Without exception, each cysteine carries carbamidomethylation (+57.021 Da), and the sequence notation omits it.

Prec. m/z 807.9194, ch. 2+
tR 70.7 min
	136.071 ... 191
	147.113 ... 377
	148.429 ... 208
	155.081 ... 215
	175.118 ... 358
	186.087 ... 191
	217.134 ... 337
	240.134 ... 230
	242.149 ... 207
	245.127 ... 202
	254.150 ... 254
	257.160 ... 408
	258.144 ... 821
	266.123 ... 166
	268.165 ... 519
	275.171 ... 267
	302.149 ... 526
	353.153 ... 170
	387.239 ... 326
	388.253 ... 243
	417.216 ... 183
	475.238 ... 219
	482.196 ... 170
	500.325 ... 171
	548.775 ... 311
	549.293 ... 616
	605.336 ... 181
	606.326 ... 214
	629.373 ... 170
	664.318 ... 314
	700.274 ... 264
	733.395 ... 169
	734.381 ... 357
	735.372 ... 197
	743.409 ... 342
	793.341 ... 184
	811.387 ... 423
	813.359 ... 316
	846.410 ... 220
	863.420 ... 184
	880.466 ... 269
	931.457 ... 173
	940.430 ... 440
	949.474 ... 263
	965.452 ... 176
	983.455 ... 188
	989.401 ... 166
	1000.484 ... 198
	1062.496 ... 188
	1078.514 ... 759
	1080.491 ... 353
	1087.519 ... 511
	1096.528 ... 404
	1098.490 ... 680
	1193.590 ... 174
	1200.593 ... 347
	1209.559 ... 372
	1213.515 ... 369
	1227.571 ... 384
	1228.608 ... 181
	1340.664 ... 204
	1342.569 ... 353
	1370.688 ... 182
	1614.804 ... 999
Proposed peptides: {"FPGLLSHQESMIQK": "99%"}
Mods: none; Molecular formula: C72H115N19O21S; Mass error: +0.4 ppm; Explained intensity: 51%; Cleavages seen: 13 of 13; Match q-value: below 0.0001; Observed mass: 1613.824 Da; Residues the ladder does not order: none
Explained peaks: 258.144 y2-17 | 1078.514 b10-18 | 302.149 b3 | 268.165 internal PGL | 1087.519 y9 | 257.160 y2-18 | 1096.528 b10 | 1227.571 b11 | 147.113 y1 | 1209.559 b11-18 | 734.381 y13^2 | 1200.593 y10 | 217.134 a2 | 548.775 b10^2 | 880.466 b8 | 275.171 y2 | 388.253 y3 | 846.410 y7-17 | 155.081 internal PG | 606.326 y5 | 242.149 internal IQ | 1340.664 b12 | 245.127 b2 | 1000.484 y8 | 735.372 y6 | 983.455 y8-17 | 863.420 y7 | 1370.688 y12 | 605.336 internal PGLLSH | 353.153 internal SHQ | 482.196 internal SHQE | 266.123 internal HQ

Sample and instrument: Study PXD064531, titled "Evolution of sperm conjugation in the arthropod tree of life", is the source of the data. The study traces how sperm conjugation evolved across arthropods and uses comparative proteomics of spermatostyles (sperm conjugate structures) from true bugs to test for molecular convergence with beetles. Spermatostyles pooled from several males were prepared in two replicate samples per species, each split into four gel slices. Digestion of the proteins employed trypsin. Data were collected on Orbitrap Fusion Lumos.